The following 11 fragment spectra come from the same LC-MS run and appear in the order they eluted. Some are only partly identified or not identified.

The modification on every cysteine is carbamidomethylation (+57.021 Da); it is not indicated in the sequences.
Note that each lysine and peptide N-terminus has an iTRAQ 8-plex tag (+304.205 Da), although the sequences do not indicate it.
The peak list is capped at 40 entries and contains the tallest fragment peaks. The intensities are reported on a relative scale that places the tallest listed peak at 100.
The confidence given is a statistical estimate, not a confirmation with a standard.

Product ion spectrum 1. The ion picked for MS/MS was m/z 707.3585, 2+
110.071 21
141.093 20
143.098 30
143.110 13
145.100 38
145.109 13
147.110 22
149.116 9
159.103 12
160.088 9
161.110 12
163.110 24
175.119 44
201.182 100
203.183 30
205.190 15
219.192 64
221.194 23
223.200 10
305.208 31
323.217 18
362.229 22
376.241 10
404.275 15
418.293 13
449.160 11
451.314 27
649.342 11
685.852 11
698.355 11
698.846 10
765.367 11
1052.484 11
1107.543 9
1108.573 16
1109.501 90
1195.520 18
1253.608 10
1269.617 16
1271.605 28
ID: GGTEVTVCMR 0.90
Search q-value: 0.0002; Measured neutral mass: 1412.702 Da; Residues whose order the peaks leave open: G2-E4, V5-C8
Explained peaks:
- 175.12: y1
- 765.37: y6
- 1052.48: y9
- 362.23: b1
- 649.34: b4
- 1108.57: b8
- 449.16: y3-NH3
- 698.36: prec-H2O++
- 698.85: prec-NH3++

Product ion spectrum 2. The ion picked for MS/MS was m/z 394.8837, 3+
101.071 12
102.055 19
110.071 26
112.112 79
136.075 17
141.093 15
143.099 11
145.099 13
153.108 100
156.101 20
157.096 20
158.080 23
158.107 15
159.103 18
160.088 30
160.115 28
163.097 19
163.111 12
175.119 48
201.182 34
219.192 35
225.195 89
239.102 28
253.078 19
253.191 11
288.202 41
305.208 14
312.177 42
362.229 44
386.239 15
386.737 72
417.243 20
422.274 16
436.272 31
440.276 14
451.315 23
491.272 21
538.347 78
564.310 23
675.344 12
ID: GEQFEIR 0.99
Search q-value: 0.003; Measured neutral mass: 1181.629 Da; Residues whose order the peaks leave open: none
Explained peaks:
- 175.12: y1
- 288.20: y2
- 417.24: y3
- 564.31: y4
- 362.23: b1
- 491.27: b2
- 675.34: y5-NH3
- 101.07: imm. Q
- 102.06: imm. E

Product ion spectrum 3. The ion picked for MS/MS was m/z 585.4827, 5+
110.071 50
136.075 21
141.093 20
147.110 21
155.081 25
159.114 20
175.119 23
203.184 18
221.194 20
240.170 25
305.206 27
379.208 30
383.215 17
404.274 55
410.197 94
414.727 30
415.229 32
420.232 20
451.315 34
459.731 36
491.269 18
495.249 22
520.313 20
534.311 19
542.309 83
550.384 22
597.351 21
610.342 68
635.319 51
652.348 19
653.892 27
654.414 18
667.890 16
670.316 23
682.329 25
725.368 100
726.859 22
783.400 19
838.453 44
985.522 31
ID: DAYGQSDIEDSM(ox)ICAGVPEGGK 0.60
Measured neutral mass: 2922.377 Da
Explained peaks:
- 451.32: y1
- 420.23: b1
- 491.27: b2
- 136.08: imm. Y

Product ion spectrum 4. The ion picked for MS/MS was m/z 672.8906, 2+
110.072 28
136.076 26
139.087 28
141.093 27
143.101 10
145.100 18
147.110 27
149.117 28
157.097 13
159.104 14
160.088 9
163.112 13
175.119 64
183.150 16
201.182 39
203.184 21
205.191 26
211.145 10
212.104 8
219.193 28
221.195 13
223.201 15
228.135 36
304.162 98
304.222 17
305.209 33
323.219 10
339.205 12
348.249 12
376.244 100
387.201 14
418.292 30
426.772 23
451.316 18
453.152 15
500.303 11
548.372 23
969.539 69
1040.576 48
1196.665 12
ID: APIQLVDER 0.90
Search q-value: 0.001; Measured neutral mass: 1343.767 Da; Residues whose order the peaks leave open: P2-D7
Explained peaks:
- 175.12: y1
- 304.16: y2
- 969.54: y8
- 376.24: b1
- 348.25: a1
- 339.21: int. PIQ

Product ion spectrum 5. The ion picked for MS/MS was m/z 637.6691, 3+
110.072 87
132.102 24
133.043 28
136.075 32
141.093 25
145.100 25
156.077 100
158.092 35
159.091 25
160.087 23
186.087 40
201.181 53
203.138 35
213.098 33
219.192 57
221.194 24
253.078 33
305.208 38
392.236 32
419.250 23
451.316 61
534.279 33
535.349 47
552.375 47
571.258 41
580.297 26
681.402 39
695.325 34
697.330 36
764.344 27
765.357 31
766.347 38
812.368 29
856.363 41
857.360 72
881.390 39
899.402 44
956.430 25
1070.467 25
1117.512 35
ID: NDYDSFAIETK 0.99
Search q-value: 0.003; Measured neutral mass: 1909.985 Da; Residues whose order the peaks leave open: F6-A7, E9-T10
Explained peaks:
- 451.32: y1
- 681.40: y3
- 419.25: b1
- 534.28: b2
- 697.33: b3
- 812.37: b4
- 899.40: b5
- 1117.51: b7
- 881.39: b5-H2O
- 136.08: imm. Y

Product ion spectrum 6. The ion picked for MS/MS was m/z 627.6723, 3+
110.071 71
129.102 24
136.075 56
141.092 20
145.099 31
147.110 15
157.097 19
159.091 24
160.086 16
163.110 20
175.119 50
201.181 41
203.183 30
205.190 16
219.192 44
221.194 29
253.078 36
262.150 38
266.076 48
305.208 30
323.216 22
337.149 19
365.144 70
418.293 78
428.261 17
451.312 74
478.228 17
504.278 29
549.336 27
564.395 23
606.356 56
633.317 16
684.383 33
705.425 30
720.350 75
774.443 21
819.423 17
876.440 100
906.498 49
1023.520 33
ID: LMGVSNVGVSEIESR 0.99
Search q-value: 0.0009; Measured neutral mass: 1879.995 Da; Residues whose order the peaks leave open: S5-N6, I12-E13
Explained peaks:
- 175.12: y1
- 262.15: y2
- 504.28: y4
- 633.32: y5
- 720.35: y6
- 819.42: y7
- 876.44: y8
- 418.29: b1
- 549.34: b2
- 606.36: b3
- 705.43: b4
- 906.50: b6
- 774.44: b5-H2O
- 129.10: int. GV-CO
- 157.10: int. GV

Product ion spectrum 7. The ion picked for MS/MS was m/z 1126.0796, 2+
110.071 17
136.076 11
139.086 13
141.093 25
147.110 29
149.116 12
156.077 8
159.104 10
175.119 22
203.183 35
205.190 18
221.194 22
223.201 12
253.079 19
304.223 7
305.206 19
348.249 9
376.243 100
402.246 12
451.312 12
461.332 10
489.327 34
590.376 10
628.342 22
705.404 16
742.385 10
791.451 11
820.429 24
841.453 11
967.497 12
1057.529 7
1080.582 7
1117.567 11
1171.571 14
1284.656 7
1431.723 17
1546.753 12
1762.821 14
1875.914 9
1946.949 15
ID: AITDDFINSEVNPENIR 0.99
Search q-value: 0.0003; Measured neutral mass: 2250.145 Da; Residues whose order the peaks leave open: S9-E10, P13-E14, N15-I16
Explained peaks:
- 175.12: y1
- 402.25: y3
- 628.34: y5
- 742.39: y6
- 841.45: y7
- 1057.53: y9
- 1171.57: y10
- 1284.66: y11
- 1431.72: y12
- 1546.75: y13
- 1762.82: y15
- 1875.91: y16
- 489.33: b2
- 590.38: b3
- 705.40: b4
- 820.43: b5
- 967.50: b6
- 1080.58: b7
- 1946.95: b15-NH3
- 461.33: a2
- 1117.57: prec-NH3++

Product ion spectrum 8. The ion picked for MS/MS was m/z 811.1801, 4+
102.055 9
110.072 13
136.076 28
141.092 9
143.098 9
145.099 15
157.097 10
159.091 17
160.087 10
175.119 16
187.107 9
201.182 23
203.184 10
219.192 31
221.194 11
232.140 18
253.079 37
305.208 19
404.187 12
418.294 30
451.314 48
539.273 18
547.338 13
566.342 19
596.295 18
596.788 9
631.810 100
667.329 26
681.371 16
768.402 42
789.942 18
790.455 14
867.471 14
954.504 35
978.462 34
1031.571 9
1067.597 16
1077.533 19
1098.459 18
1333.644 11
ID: IEGSGDDVNAAVLIDSGTGVISVSDDK 0.90
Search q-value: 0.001; Measured neutral mass: 3240.691 Da; Residues whose order the peaks leave open: G3-D7, N9-A11, V12-V20
Explained peaks:
- 451.31: y1
- 566.34: y2
- 681.37: y3
- 768.40: y4
- 867.47: y5
- 954.50: y6
- 1067.60: y7
- 418.29: b1
- 547.34: b2
- 978.46: b7
- 1077.53: b8
- 1333.64: b11
- 102.06: imm. E

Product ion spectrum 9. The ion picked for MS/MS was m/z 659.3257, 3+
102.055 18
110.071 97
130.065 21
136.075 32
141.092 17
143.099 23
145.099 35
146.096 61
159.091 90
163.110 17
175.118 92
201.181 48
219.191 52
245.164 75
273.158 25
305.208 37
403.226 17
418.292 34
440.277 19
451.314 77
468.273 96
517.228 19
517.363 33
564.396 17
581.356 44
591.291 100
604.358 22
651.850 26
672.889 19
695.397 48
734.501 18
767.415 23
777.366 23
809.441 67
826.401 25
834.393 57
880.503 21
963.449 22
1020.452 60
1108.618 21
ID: YLNNFGEGWGMIDR 0.99
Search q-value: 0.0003; Measured neutral mass: 1974.955 Da; Residues whose order the peaks leave open: G6-E7, G10-M11, I12-D13
Explained peaks:
- 175.12: y1
- 403.23: y3
- 591.29: y5
- 777.37: y6
- 834.39: y7
- 1020.45: y9
- 468.27: b1
- 581.36: b2
- 695.40: b3
- 809.44: b4
- 440.28: a1
- 102.06: imm. E
- 136.08: imm. Y
- 159.09: imm. W

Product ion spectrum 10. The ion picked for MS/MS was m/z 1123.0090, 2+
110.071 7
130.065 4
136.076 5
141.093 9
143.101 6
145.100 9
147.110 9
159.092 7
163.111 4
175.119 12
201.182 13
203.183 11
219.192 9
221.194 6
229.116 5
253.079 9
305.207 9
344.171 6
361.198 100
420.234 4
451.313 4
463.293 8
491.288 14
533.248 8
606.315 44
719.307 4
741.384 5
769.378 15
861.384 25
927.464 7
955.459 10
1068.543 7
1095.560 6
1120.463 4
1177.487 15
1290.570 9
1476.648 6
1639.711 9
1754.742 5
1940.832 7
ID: WDYWLGGSDAAGEGDWR 0.99
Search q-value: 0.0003; Measured neutral mass: 2244.003 Da; Residues whose order the peaks leave open: G7-D9, G12-E13, G14-D15
Explained peaks:
- 175.12: y1
- 361.20: y2
- 533.25: y4
- 719.31: y6
- 861.38: y8
- 1120.46: y11
- 1177.49: y12
- 1290.57: y13
- 1476.65: y14
- 1639.71: y15
- 1754.74: y16
- 491.29: b1
- 606.32: b2
- 769.38: b3
- 955.46: b4
- 1068.54: b5
- 344.17: y2-NH3
- 463.29: a1
- 741.38: a3
- 927.46: a4
- 136.08: imm. Y
- 159.09: imm. W

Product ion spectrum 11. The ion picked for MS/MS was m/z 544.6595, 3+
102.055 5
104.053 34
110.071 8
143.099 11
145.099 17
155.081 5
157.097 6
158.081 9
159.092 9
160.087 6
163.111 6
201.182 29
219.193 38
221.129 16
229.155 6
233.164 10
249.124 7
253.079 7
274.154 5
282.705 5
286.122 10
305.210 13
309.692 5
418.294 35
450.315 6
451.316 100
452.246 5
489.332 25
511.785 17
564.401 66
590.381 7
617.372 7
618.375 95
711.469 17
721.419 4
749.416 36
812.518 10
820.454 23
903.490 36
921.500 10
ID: LAEMATFLK 0.99
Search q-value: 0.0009; Measured neutral mass: 1630.957 Da; Residues whose order the peaks leave open: none
Explained peaks:
- 451.32: y1
- 564.40: y2
- 282.71: y2++
- 711.47: y3
- 812.52: y4
- 418.29: b1
- 489.33: b2
- 618.38: b3
- 749.42: b4
- 820.45: b5
- 921.50: b6
- 903.49: b6-H2O
- 590.38: a3
- 721.42: a4
- 221.13: int. TF-CO
- 249.12: int. TF
- 102.06: imm. E
- 104.05: imm. M
- 305.21: whole tag

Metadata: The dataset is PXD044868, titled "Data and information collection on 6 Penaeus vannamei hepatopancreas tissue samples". In terms of species, the sample is from Penaeus vannamei. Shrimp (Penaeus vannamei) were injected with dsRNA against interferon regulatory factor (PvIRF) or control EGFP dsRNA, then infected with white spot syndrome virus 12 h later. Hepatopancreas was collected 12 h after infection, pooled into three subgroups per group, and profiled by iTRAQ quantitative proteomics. Sample details: material: hepatopancreas; treatment: white spot syndrome virus infection; time: 12 h post infection. Protease: trypsin. Data were collected on Q Exactive HF.